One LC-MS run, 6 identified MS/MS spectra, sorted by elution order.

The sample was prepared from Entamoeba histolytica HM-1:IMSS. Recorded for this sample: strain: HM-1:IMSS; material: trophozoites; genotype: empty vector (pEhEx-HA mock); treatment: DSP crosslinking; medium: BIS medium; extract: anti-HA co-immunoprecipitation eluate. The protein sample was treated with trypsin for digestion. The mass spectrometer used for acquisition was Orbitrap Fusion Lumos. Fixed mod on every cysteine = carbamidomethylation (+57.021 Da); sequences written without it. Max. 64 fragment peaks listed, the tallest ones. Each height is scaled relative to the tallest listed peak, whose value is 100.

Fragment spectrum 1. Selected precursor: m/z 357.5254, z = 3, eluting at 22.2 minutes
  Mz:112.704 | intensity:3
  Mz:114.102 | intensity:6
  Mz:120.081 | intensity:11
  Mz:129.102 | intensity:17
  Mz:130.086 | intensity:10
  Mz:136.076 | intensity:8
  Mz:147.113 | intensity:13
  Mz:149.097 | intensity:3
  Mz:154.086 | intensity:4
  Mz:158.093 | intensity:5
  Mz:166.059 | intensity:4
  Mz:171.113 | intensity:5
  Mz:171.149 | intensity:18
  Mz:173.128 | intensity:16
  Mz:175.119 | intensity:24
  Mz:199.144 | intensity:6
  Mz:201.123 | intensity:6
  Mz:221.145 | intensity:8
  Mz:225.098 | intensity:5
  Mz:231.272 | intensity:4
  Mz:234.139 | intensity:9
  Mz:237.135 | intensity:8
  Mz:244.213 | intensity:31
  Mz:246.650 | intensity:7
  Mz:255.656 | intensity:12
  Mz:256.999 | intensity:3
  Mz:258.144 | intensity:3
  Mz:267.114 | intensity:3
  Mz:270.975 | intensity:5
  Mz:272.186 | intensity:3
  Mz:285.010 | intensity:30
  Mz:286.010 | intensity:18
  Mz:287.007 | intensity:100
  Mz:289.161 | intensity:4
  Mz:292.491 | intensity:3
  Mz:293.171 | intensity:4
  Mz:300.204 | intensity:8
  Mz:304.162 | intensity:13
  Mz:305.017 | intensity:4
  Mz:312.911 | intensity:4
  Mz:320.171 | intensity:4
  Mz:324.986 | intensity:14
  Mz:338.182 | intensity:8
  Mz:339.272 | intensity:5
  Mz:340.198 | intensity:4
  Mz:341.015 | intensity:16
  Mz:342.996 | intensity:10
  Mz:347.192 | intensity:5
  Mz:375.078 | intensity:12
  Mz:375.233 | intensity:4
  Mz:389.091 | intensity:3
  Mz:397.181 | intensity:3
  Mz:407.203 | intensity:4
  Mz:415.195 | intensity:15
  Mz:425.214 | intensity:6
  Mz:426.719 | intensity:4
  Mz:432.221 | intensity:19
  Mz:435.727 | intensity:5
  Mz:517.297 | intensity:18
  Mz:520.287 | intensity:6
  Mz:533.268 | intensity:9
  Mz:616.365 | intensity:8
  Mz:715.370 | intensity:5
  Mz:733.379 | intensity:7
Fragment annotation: 175.119 y1, 304.162 y2, 432.221 y3, 533.268 y4, 733.379 y6, 435.727 y7++, 201.123 b2, 338.182 b3, 425.214 b4, 158.093 y1-NH3, 415.195 y3-NH3, 715.370 y6-H2O, 426.719 y7-H2O++, 407.203 b4-H2O, 520.287 b5-H2O, 173.128 a2
Best candidate: TVHSLTQER
Estimated confidence: 99%
Precursor mass error: +2.6 ppm
Protein match: Multidrug resistance protein 1 (MDR1, P16875)
Location: 262-270

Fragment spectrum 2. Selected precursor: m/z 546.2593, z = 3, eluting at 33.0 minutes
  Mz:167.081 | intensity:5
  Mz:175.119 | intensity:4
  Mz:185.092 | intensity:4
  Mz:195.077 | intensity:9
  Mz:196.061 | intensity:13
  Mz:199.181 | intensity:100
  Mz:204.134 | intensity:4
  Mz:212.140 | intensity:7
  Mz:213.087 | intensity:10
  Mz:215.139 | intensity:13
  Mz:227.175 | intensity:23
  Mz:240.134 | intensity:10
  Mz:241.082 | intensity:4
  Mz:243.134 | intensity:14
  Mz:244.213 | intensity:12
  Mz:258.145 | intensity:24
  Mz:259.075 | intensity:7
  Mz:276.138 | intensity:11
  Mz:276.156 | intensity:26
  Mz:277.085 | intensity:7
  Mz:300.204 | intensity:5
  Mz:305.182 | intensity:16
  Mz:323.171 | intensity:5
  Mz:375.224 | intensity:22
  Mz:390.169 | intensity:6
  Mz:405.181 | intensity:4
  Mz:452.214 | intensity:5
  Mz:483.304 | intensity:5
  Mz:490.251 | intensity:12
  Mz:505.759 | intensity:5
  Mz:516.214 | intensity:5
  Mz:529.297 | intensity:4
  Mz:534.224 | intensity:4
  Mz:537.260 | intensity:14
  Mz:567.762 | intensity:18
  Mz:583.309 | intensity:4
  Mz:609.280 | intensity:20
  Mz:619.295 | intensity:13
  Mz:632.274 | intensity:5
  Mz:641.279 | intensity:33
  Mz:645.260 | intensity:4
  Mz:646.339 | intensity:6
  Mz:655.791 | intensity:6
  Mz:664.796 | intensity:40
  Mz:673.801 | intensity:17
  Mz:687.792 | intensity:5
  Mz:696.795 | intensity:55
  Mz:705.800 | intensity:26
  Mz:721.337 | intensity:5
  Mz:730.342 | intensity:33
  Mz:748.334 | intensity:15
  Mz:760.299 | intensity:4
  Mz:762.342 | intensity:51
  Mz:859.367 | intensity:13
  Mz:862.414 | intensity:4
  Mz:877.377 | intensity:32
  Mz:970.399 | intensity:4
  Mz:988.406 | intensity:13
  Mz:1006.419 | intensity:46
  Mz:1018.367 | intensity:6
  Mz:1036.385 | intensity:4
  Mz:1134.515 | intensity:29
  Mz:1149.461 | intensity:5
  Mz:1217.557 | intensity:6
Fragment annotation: 276.156 y2, 375.224 y3, 490.251 y4, 619.295 y5, 748.334 y6, 877.377 y7, 1006.419 y8, 1134.515 y9, 567.762 y9++, 641.279 y10++, 705.800 y11++, 762.342 y12++, 227.175 b2, 258.145 y2-H2O, 859.367 y7-H2O, 988.406 y8-H2O, 1217.557 y10-CH4SO, 609.280 y10-CH4SO++, 632.274 y10-H2O++, 673.801 y11-CH4SO++, 696.795 y11-H2O++, 730.342 y12-CH4SO++, 199.181 a2, 215.139 LE-CO internal, 243.134 LE internal, 259.075 EM[+15.9949]-H2O internal, 276.138 M[+15.9949]K internal, 277.085 EM[+15.9949] internal, 390.169 LEM[+15.9949] internal, 405.181 EM[+15.9949]K internal, 534.224 EM[+15.9949]KE internal
Best candidate: ILEM[+15.9949]KEEEEDVEK
Estimated confidence: 99%
Precursor mass error: +0.7 ppm
Protein match: WD domain containing protein (EHI_103410, A0A8U0WQ03)
Location: 95-107

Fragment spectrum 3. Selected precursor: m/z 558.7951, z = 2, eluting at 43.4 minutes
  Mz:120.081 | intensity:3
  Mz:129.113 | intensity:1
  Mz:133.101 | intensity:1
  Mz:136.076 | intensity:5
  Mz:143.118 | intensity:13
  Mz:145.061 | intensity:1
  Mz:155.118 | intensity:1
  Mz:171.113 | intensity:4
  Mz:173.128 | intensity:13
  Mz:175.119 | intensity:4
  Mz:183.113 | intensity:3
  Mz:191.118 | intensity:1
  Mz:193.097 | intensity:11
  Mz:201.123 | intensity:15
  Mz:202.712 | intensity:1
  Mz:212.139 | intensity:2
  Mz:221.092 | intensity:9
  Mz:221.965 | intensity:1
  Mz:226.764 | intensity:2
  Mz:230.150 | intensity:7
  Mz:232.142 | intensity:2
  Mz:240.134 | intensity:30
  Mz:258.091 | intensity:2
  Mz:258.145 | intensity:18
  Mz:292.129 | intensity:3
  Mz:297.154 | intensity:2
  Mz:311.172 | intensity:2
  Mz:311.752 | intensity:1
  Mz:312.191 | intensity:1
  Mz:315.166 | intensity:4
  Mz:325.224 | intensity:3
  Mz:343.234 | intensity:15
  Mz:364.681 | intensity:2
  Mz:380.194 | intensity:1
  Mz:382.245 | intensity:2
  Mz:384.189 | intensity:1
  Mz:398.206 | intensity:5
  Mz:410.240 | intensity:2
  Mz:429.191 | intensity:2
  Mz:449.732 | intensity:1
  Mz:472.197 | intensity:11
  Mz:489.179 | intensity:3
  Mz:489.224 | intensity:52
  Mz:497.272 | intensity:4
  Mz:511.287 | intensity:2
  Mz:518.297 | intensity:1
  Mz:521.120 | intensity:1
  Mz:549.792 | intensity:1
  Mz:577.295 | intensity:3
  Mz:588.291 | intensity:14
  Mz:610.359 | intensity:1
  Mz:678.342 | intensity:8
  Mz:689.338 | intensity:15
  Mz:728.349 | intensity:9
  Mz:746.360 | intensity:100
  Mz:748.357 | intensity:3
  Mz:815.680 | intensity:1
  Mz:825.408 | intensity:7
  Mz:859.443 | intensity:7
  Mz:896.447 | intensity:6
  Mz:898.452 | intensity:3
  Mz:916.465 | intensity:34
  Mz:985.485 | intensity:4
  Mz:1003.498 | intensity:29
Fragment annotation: 175.119 y1, 232.142 y2, 489.224 y4, 588.291 y5, 689.338 y6, 746.360 y7, 859.443 y8, 916.465 y9, 1003.498 y10, 201.123 b2, 258.145 b3, 472.197 y4-NH3, 728.349 y7-H2O, 364.681 y7-H2O++, 898.452 y9-H2O, 449.732 y9-H2O++, 985.485 y10-H2O, 183.113 b2-H2O, 240.134 b3-H2O, 410.240 b5-H2O, 511.287 b6-H2O, 610.359 b7-H2O, 173.128 a2, 230.150 a3, 549.792 precursor-H2O++, 143.118 GI-CO internal, 145.061 SG internal, 171.113 GI internal, 258.091 PC internal, 315.166 SGIG internal, 129.113 Imm-R
Best candidate: ISGIGTVPCGR
Estimated confidence: 99%
Precursor mass error: -0.1 ppm
Protein match: Elongation factor 1-alpha (EHI_052400, C4MAC9)
Location: 242-252
Looks chimeric with: GYAFTTTAER (2+), giving 221.092 b2, 292.129 b3, 577.295 y5, 678.342 y6, 825.408 y7, 896.447 y8

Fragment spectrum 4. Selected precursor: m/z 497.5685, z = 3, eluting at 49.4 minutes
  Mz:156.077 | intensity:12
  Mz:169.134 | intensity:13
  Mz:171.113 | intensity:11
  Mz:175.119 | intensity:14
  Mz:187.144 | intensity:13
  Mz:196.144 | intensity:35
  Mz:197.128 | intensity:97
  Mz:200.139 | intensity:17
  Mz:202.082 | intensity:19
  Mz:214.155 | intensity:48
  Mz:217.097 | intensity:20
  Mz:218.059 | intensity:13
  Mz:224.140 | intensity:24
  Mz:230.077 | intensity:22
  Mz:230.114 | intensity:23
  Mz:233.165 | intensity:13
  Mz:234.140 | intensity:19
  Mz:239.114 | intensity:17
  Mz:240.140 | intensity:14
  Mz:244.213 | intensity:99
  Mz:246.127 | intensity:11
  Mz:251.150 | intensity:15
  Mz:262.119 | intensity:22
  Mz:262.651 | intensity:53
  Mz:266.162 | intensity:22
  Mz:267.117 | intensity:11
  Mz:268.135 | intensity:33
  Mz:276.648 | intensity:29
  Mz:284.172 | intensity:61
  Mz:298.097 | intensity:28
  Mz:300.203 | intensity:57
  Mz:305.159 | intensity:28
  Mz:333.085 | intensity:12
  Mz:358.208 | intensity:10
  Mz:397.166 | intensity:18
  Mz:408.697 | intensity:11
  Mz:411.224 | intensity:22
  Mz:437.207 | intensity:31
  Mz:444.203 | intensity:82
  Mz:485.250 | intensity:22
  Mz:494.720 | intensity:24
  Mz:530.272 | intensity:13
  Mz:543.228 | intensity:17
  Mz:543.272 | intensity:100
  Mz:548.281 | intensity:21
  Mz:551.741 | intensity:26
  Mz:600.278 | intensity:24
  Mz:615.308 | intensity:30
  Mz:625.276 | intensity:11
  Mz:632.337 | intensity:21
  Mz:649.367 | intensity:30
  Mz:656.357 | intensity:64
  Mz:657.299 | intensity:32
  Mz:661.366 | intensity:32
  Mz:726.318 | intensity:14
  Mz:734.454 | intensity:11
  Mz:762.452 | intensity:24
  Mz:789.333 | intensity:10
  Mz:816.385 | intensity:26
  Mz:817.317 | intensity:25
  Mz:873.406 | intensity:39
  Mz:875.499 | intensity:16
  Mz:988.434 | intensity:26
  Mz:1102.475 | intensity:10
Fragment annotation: 284.172 y2, 444.203 y3, 543.272 y4, 656.357 y5, 816.385 y6, 408.697 y6++, 873.406 y7, 437.207 y7++, 988.434 y8, 494.720 y8++, 1102.475 y9, 551.741 y9++, 625.276 y10++, 266.162 y2-H2O, 543.228 y9-NH3++, 224.140 b2-H2O, 485.250 b4-H2O, 600.278 b5-H2O, 657.299 b6-H2O, 214.155 a2, 333.085 DGC internal, 397.166 VCH internal
Best candidate: QLFNDGCIVCHK
Estimated confidence: 99%
Precursor mass error: +2.1 ppm
Protein match: 40S ribosomal protein S10, putative (EHI_197030, C4LVC0)
Location: 14-25

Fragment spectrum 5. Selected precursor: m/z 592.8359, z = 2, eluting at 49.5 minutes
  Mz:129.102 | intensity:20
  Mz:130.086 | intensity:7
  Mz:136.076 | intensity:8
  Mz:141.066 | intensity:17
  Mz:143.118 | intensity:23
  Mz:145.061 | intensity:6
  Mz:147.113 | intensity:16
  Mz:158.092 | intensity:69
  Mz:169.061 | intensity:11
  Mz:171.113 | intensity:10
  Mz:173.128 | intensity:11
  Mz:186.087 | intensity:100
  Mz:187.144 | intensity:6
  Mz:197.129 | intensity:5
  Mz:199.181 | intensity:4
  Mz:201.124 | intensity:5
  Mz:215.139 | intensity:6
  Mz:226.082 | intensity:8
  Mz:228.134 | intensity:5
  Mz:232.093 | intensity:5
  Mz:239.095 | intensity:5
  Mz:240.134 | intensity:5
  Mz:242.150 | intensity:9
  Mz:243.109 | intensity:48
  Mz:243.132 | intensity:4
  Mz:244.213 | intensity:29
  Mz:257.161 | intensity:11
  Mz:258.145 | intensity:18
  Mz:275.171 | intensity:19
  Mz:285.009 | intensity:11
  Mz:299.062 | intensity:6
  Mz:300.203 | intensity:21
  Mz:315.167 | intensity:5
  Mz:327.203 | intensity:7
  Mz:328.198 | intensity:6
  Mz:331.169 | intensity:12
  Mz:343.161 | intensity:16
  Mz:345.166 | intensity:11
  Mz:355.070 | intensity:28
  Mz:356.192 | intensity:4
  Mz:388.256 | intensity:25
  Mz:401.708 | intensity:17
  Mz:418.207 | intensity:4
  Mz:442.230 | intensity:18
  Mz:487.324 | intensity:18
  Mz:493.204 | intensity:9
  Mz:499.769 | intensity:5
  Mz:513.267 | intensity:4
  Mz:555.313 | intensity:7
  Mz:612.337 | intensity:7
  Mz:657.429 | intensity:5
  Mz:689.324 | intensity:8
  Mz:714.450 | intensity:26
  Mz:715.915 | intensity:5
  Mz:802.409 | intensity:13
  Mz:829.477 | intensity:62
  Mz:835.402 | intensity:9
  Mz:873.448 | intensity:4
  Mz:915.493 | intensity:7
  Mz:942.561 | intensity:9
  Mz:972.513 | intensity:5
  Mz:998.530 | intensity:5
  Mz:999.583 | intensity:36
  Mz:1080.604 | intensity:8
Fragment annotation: 147.113 y1, 275.171 y2, 388.256 y3, 487.324 y4, 657.429 y6, 714.450 y7, 829.477 y8, 942.561 y9, 999.583 y10, 186.087 b2, 243.109 b3, 356.192 b4, 129.102 y1-H2O, 130.086 y1-NH3, 257.161 y2-H2O, 258.145 y2-NH3, 169.061 b2-NH3, 226.082 b3-NH3, 158.092 a2, 328.198 a4, 143.118 GI-CO internal, 171.113 GI internal, 228.134 GGI internal, 242.150 IQ internal, 327.203 GGIV internal, 343.161 GIDG internal
Best candidate: NAGIDGGIVIQK
Estimated confidence: 99%
Precursor mass error: +1.0 ppm
Protein match: Chaperonin 1 60 kDa (EHI_178570, A0A8U0WP12)
Location: 462-473

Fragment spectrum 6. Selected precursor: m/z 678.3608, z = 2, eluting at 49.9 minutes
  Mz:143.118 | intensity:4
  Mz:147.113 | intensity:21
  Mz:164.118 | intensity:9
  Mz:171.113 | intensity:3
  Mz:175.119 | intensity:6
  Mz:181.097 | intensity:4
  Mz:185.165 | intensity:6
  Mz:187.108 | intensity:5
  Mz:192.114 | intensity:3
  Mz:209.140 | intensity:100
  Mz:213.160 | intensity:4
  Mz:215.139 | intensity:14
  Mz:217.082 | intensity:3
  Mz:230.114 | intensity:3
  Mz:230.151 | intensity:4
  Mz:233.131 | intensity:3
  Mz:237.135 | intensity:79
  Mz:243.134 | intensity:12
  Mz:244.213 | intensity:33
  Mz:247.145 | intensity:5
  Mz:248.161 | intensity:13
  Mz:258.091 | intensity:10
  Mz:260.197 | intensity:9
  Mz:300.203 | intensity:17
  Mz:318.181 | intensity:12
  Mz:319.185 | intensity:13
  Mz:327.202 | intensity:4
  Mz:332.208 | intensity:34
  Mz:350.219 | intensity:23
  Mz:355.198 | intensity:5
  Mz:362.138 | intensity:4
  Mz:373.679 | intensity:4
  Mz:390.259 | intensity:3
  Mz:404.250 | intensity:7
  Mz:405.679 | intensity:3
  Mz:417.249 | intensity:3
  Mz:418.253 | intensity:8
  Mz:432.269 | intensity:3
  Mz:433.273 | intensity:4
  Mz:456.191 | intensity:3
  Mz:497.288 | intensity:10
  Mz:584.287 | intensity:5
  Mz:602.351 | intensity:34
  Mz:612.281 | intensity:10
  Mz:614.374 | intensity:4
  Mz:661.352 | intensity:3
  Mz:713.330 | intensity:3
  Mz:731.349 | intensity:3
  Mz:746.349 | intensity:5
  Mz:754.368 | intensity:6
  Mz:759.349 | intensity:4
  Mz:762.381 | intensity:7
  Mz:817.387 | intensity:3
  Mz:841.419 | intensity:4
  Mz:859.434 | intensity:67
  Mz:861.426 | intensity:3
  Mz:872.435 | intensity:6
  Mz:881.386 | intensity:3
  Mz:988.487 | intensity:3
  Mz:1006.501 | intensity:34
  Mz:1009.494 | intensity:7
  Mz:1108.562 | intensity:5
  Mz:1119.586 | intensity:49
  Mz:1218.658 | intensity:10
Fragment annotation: 147.113 y1, 248.161 y2, 404.250 y4, 602.351 y6, 762.381 y7, 859.434 y8, 1006.501 y9, 1119.586 y10, 1218.658 y11, 237.135 b2, 350.219 b3, 497.288 b4, 754.368 b6, 1009.494 b9, 1108.562 b10, 230.151 y2-H2O, 841.419 y8-H2O, 988.487 y9-H2O, 332.208 b3-H2O, 209.140 a2, 185.165 VI-CO internal, 213.160 VI internal, 258.091 PC internal, 355.198 PTGV internal, 456.191 PCPT internal, 612.281 PCPTGV internal
Best candidate: HVIFPCPTGVTK
Estimated confidence: 99%
Precursor mass error: +0.2 ppm